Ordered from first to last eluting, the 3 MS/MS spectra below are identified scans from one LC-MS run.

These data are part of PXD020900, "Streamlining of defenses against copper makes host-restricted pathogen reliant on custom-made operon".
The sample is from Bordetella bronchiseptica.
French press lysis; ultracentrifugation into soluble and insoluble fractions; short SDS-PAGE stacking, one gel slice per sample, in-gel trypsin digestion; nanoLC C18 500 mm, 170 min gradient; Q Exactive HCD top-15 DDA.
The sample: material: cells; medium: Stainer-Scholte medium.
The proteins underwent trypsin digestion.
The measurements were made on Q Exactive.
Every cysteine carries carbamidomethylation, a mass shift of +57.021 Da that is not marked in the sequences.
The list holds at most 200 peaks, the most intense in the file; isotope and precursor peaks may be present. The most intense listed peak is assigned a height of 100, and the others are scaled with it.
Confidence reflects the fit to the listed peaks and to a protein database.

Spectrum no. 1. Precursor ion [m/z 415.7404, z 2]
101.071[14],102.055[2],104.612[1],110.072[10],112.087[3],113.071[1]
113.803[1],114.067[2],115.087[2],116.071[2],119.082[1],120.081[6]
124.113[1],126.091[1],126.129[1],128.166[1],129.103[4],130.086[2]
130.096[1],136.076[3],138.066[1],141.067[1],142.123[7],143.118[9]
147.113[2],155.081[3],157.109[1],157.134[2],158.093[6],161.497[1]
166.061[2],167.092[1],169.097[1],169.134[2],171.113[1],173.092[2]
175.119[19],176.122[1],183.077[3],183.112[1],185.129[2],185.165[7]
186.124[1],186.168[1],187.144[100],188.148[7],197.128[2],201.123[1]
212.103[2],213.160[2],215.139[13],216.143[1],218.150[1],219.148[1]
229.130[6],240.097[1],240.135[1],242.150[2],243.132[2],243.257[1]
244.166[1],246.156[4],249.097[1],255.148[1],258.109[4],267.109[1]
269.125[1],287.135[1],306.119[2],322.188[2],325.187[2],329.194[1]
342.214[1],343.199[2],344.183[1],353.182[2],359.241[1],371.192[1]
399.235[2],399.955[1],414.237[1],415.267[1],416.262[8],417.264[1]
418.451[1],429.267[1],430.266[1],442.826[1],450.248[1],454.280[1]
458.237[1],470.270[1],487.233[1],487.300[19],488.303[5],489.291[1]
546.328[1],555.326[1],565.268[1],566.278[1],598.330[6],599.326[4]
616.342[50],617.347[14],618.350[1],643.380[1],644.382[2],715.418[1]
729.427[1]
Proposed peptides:
1. TIEAGLAR, probability 99%
Annotation: 102.055 [Imm-E], 112.087 [Imm-R-17], 143.118 [internal GL-28], 157.109 [y1-18], 157.134 [internal LA-28], 158.093 [y1-17], 171.113 [internal GL], 175.119 [y1], 176.122 [y1 iso1], 185.129 [internal LA], 187.144 [a2], 188.148 [a2 iso1], 197.128 [b2-18], 215.139 [b2], 216.143 [b2 iso1], 229.130 [y2-17], 240.097 [internal EAG-18], 242.150 [internal AGL], 243.132 [internal IE], 246.156 [y2], 258.109 [internal EAG], 342.214 [y3-17], 344.183 [b3], 359.241 [y3], 371.192 [internal IEAG], 399.235 [y4-17], 470.270 [y5-17], 487.300 [y5], 488.303 [y5 iso1], 598.330 [y6-18], 616.342 [y6], 617.347 [y6 iso1], 618.350 [y6 iso2], 729.427 [y7]

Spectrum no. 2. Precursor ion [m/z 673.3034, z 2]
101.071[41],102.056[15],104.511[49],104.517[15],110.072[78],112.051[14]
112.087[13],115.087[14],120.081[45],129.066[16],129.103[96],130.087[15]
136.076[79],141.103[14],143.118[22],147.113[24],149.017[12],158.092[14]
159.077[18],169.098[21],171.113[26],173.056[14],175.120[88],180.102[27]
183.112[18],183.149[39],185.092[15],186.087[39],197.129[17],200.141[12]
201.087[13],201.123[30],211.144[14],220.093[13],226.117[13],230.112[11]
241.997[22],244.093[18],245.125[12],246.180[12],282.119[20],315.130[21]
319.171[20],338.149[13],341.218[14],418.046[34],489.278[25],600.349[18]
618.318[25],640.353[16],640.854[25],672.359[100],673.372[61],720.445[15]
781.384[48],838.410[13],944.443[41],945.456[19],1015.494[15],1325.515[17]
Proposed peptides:
1. TGDGAYYEAVSGR, probability 99%
Annotation: 102.056 [Imm-E], 112.087 [Imm-R-17], 136.076 [Imm-Y], 158.092 [y1-17], 159.077 [b2], 175.120 [y1], 244.093 [internal DGA], 319.171 [y3], 489.278 [y5], 618.318 [y6], 781.384 [y7], 944.443 [y8], 1015.494 [y9]

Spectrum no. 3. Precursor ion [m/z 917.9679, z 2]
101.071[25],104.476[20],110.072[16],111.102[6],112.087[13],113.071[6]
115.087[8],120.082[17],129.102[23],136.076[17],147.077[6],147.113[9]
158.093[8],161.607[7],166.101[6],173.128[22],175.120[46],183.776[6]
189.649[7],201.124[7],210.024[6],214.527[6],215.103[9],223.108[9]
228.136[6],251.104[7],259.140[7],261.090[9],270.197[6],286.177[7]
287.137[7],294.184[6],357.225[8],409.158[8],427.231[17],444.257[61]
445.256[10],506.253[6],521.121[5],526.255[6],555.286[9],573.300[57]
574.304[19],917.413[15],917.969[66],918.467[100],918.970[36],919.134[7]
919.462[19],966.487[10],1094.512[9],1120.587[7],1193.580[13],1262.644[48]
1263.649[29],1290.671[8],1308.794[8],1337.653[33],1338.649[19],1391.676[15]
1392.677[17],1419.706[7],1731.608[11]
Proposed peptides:
1. TVRGEVVASTFDEPATR, probability 90%
Annotation: 112.087 [Imm-R-17], 120.082 [Imm-F], 158.093 [y1-17], 173.128 [a2], 175.120 [y1], 201.124 [b2], 259.140 [y2-17], 357.225 [b3], 427.231 [y4-17], 444.257 [y4], 445.256 [y4 iso1], 555.286 [y5-18], 573.300 [y5], 574.304 [y5 iso1], 917.969 [p^2+], 918.467 [p^2+ iso1], 918.970 [p^2+ iso2], 1094.512 [y10], 1193.580 [y11], 1262.644 [b12], 1263.649 [b12 iso1], 1391.676 [b13], 1392.677 [b13 iso1]